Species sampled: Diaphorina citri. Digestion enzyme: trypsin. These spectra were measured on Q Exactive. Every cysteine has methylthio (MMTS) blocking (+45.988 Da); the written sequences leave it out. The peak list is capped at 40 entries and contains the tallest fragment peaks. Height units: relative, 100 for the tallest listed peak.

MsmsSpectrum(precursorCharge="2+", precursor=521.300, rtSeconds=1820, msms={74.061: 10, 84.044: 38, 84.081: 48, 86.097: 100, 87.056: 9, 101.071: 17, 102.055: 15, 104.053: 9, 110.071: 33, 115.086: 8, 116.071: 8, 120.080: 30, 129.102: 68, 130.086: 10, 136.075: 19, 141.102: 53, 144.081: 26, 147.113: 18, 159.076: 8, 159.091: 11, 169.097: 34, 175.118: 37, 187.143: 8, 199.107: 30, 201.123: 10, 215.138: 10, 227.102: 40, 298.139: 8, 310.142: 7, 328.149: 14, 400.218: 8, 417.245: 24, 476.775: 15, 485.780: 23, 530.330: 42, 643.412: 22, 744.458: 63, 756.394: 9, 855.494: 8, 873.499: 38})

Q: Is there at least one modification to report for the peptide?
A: No, none.

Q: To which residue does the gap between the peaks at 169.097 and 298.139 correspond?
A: The distance between the peaks is 129.042, which fits the residue mass of glutamate (E), 129.043.

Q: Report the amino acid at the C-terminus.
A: Arginine (R).

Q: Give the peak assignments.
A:
y1 +R 175.118
y3 +IE 417.245
y4 +I 530.330
y5 +I 643.412
y6 +T 744.458
y7 +E 873.499
y8^2 +P 485.780
b2 +AP 169.097
b3 +E 298.139
y3-NH3 400.218
y7-H2O 855.494
y8-H2O^2 476.775
a2 141.102
int TI-CO 187.143
int PE-CO 199.107
int TI 215.138
int PE 227.102
int PET-H2O 310.142
int PET 328.149
imm. T 74.061
imm. E-H2O 84.044
imm. L/I 86.097
imm. E 102.055

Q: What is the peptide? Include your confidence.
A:
- APETIIIER: 0.99